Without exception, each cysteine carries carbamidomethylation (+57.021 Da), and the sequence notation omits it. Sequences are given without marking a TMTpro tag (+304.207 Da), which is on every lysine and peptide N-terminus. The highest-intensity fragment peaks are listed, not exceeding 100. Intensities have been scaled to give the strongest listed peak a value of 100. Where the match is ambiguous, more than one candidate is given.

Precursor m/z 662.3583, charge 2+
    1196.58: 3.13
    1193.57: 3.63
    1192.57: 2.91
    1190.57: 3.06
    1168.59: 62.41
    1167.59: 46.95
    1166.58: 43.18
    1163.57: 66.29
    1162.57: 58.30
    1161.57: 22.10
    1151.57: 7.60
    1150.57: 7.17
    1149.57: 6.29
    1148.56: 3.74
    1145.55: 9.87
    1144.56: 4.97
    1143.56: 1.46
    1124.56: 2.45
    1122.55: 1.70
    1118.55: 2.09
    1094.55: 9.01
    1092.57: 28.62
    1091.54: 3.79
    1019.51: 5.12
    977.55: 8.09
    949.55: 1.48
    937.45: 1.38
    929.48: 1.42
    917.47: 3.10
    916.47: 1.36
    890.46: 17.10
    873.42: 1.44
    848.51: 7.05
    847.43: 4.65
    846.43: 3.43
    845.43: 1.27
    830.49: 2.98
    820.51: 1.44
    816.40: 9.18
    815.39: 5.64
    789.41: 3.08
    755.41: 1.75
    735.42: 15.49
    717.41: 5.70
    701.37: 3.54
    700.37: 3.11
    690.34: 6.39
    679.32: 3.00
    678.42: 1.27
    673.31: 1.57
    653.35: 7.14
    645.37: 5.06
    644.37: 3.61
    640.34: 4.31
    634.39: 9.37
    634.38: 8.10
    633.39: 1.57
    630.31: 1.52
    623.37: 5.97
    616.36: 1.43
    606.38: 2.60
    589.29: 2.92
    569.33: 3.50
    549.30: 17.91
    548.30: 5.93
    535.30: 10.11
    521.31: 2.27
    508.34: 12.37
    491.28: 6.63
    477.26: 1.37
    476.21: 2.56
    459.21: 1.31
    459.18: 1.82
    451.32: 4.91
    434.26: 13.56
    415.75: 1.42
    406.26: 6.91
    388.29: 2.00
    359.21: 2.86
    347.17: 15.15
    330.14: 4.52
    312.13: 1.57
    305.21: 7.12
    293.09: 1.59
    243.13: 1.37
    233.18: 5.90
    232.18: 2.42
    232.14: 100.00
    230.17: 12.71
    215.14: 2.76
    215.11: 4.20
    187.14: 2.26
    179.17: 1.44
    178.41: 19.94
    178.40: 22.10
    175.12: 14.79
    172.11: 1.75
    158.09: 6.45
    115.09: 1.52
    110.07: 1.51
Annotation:
ion	m/z
y(1)+ +R	175.12
y(2)+ +G	232.14
y(3)+ +D	347.17
y(4)+ +E	476.21
y(5)+ +L	589.29
y(6)+ +T	690.34
y(7)+ +V	789.41
y(8)+ +T	890.46
b(1)+ +E	434.26
b(2)+ +T	535.30
b(3)+ +V	634.38
b(4)+ +T	735.42
b(5)+ +L	848.51
b(6)+ +E	977.55
b(7)+ +D	1092.57
y(1)-NH3+	158.09
y(2)-NH3+	215.11
y(3)-NH3+	330.14
y(4)-NH3+	459.18
y(6)-NH3+	673.31
b(3)-H2O+	616.36
b(4)-H2O+	717.41
b(5)-H2O+	830.49
a(1)+	406.26
a(3)+	606.38
a(5)+	820.51
a(6)+	949.55
prec-H2O++	653.35
int. TLED	459.21
cleaved tag	305.21
Proposed peptide: ETVTLEDGR - 99%
Mass error: +1.4 ppm; Matched intensity: 34%; Bond coverage: 8 of 8; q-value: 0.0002; Source protein: Probable C-mannosyltransferase DPY19L4 (DPY19L4, Q7Z388); Residues: 451-459; Protein's organism: Homo sapiens; Order not shown by the fragments: none

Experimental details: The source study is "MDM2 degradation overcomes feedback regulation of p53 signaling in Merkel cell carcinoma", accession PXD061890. The biological material was derived from Homo sapiens. Digestion enzyme: trypsin. Fragmentation by HCD; spectra measured on Orbitrap Fusion Lumos.